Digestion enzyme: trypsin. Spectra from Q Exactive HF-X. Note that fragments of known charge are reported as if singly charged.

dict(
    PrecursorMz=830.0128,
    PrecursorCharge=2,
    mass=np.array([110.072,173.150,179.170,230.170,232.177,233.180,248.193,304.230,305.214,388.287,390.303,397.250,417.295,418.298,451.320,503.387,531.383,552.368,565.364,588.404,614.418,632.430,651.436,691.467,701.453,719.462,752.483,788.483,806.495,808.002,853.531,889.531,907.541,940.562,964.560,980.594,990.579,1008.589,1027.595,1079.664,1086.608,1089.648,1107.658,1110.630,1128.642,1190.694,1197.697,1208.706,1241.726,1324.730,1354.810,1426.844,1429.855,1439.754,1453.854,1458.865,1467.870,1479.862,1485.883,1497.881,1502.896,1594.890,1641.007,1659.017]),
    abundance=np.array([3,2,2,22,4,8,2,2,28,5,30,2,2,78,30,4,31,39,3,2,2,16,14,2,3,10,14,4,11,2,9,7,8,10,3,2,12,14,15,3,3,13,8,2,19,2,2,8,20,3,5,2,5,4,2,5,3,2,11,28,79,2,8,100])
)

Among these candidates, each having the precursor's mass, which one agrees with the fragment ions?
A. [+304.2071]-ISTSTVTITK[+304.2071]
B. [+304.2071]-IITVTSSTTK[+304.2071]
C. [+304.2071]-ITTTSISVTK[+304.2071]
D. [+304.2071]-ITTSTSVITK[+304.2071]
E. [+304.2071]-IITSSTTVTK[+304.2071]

Which one? E, [+304.2071]-IITSSTTVTK[+304.2071]. Ion types: b and y; matched: 6 for A, 10 for B, 8 for C, 6 for D and 18 for E.

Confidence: confident
Annotated peaks:
m/z 451.320: y1
m/z 552.368: y2
m/z 651.436: y3
m/z 752.483: y4
m/z 853.531: y5
m/z 940.562: y6
m/z 1027.595: y7
m/z 1128.642: y8
m/z 1241.726: y9
m/z 418.298: b1
m/z 531.383: b2
m/z 632.430: b3
m/z 719.462: b4
m/z 806.495: b5
m/z 907.541: b6
m/z 1008.589: b7
m/z 1107.658: b8
m/z 1208.706: b9
m/z 1110.630: y8-H2O
m/z 614.418: b3-H2O
m/z 701.453: b4-H2O
m/z 788.483: b5-H2O
m/z 889.531: b6-H2O
m/z 990.579: b7-H2O
m/z 1089.648: b8-H2O
m/z 1190.694: b9-H2O
m/z 390.303: a1
m/z 503.387: a2
m/z 691.467: a4
m/z 980.594: a7
m/z 1079.664: a8
m/z 1659.017: precursor
m/z 305.214: whole tag